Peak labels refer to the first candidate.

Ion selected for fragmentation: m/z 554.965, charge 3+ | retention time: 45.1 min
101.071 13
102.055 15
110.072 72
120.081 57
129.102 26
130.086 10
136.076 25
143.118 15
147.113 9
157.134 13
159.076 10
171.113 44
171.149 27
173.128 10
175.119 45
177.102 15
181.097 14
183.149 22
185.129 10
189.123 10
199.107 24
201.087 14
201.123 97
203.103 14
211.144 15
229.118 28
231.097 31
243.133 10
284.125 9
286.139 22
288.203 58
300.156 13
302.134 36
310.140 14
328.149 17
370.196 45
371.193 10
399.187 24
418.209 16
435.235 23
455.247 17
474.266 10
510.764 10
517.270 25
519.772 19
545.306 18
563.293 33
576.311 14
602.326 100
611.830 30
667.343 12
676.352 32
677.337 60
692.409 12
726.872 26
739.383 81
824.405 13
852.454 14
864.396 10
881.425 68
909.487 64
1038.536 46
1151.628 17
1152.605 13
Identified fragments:
y1 +R 175.119
y2 +L 288.203
y4 +GE 474.266
y5 +A 545.306
y6 +G 602.326
y7 +H 739.383
y7++ 370.196
y9 +GI 909.487
y9++ 455.247
y10 +E 1038.536
y10++ 519.772
y11 +I 1151.628
y11++ 576.311
y12++ +A 611.830
y13++ +E 676.352
y14++ +T 726.872
y15+++ +P 517.270
b2 +IP 211.144
y10-H2O++ 510.764
y13-H2O++ 667.343
a2 183.149
internal-GI-CO 143.118
internal-AI-CO 157.134
internal-GI 171.113
internal-PT-H2O 181.097
internal-AI 185.129
internal-PT 199.107
internal-EA 201.087
internal-TE-CO 203.103
internal-TE 231.097
internal-IE 243.133
internal-TEA-H2O 284.125
internal-IEG 300.156
internal-TEA 302.134
internal-PTE-H2O 310.140
internal-PTE 328.149
internal-AIEG 371.193
internal-PTEA 399.187
immonium E 102.055
immonium H 110.072
Candidate: IPTEAIEGIHGAGELR
How sure: almost certain
Chemical formula: C72H119N21O24; Theoretical neutral mass: 1661.8737 Da; Share of listed intensity explained: 64%; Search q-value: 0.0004

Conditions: The proteins had been digested by trypsin. The fragmentation method was HCD, and the measurements were made on Q Exactive HF.